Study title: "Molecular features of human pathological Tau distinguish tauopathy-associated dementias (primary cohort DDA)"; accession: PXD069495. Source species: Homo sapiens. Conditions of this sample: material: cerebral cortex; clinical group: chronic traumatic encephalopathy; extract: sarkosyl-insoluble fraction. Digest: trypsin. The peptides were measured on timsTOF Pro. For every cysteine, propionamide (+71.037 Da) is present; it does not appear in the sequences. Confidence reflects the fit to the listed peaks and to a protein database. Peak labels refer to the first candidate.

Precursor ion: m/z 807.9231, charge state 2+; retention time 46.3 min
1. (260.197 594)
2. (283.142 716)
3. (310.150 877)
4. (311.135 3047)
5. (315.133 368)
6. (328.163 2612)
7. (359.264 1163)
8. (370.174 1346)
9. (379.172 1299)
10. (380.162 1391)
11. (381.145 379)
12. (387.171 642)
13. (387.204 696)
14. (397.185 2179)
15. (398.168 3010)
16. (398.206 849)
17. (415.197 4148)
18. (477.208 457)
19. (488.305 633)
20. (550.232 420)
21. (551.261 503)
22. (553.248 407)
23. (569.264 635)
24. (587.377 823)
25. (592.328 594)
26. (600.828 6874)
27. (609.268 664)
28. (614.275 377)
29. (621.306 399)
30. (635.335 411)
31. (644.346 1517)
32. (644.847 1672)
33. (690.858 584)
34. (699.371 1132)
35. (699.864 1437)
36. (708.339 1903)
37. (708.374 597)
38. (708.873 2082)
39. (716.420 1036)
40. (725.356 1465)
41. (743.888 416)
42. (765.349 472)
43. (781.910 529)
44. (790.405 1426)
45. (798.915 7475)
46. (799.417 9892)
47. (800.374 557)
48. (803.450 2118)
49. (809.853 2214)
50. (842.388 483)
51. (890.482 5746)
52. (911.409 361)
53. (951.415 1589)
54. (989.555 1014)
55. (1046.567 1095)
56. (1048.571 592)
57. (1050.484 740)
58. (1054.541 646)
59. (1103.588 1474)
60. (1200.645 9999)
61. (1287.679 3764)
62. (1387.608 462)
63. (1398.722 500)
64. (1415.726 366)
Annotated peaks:
260.20,y_2
359.26,y_3
488.31,y_4
587.38,y_5
716.42,y_6
803.45,y_7
890.48,y_8
989.56,y_9
1046.57,y_10
1103.59,y_11
1200.65,y_12
600.83,y_12^2
1287.68,y_13
644.35,y_13^2
1415.73,y_14
708.37,y_14^2
743.89,y_15^2
328.16,b_3
415.20,b_4
569.26,b_6
725.36,b_8
635.34,y_13-H2O^2
1398.72,y_14-NH3
699.37,y_14-H2O^2
699.86,y_14-NH3^2
310.15,b_3-H2O
311.14,b_3-NH3
397.19,b_4-H2O
398.17,b_4-NH3
551.26,b_6-H2O
609.27,b_7-NH3
708.34,b_8-NH3
798.92,precursor-H2O^2
799.42,precursor-NH3^2
370.17,internal-QSPG
398.21,internal-PGGVS
644.85,y_13^2 M+1
Possible peptides:
1) QAQSPGGVSSEVEVLK (99%)
Formula: C68H115N19O26; Calculated monoisotopic mass: 1613.8261 Da; Intensity explained: 80%; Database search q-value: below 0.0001; Protein match: Liprin-alpha-3 (PPFIA3, O75145); Organism: Homo sapiens; Precursor neutral mass: 1613.832 Da; Residues the ladder does not order: L15-K16